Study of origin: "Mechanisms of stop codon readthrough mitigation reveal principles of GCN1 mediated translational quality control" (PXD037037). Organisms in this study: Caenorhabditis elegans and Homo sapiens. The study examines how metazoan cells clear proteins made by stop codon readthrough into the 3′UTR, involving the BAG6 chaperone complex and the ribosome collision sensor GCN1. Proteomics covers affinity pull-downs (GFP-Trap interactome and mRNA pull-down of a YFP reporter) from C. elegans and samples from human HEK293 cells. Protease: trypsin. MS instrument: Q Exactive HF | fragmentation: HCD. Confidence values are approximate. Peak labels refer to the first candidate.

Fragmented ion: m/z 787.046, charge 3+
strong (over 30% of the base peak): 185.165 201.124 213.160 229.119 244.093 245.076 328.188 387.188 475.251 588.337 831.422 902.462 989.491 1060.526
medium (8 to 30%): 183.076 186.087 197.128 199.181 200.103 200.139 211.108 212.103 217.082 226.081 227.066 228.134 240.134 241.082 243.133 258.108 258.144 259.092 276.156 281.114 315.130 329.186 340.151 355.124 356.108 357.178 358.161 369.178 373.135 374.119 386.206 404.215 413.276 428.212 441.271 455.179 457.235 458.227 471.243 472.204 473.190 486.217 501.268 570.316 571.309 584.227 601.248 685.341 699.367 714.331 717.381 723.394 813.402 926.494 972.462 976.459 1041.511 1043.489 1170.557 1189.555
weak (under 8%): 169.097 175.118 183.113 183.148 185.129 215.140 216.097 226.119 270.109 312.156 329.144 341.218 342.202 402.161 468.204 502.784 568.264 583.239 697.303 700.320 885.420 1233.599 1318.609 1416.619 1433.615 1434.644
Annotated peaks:
- 276.156: y2
- 404.215: y3
- 475.251: y4
- 588.337: y5
- 717.381: y6
- 831.422: y7
- 902.462: y8
- 989.491: y9
- 1060.526: y10
- 1318.609: y12
- 213.160: b2
- 328.188: b3
- 441.271: b4
- 570.316: b5
- 685.341: b6
- 813.402: b7
- 926.494: b8
- 1041.511: b9
- 1170.557: b10
- 258.144: y2-18
- 386.206: y3-18
- 387.188: y3-17
- 458.227: y4-17
- 571.309: y5-17
- 699.367: y6-18
- 972.462: y9-17
- 1416.619: y13-17
- 185.165: a2
- 413.276: a4
- 185.129: internal-LA
- 186.087: internal-AN
- 200.103: internal-AQ
- 201.124: internal-ID-28
- 215.140: internal-LE-28
- 216.097: internal-DQ-28
- 217.082: internal-ED-28
- 227.066: internal-ED-18
- 229.119: internal-ID
- 241.082: internal-EE-18
- 243.133: internal-LE
- 244.093: internal-DQ
- 245.076: internal-ED
- 258.108: internal-QE
- 259.092: internal-EE
- 315.130: internal-ANE
- 329.144: internal-AQE
- 340.151: internal-DLE-18
- 342.202: internal-IDL
- 355.124: internal-EDQ-18
- 356.108: internal-DEE-18
- 357.178: internal-DQL
- 358.161: internal-DLE
- 373.135: internal-EDQ
- 374.119: internal-DEE
- 402.161: internal-SANE
- 428.212: internal-ANEL
- 471.243: internal-IDLE
- 472.204: internal-DQLD
- 473.190: internal-DLED
- 486.217: internal-LEDQ
Top hit: VIDLEDQLDEEASANELAQEK [secure, 99%]
Calculated monoisotopic mass: 2358.1074 Da
Cleavages seen: 18 of 20
From protein: Non-muscle myosin heavy chain II (nmy-2, Q22869)
Measured neutral mass: 2358.116 Da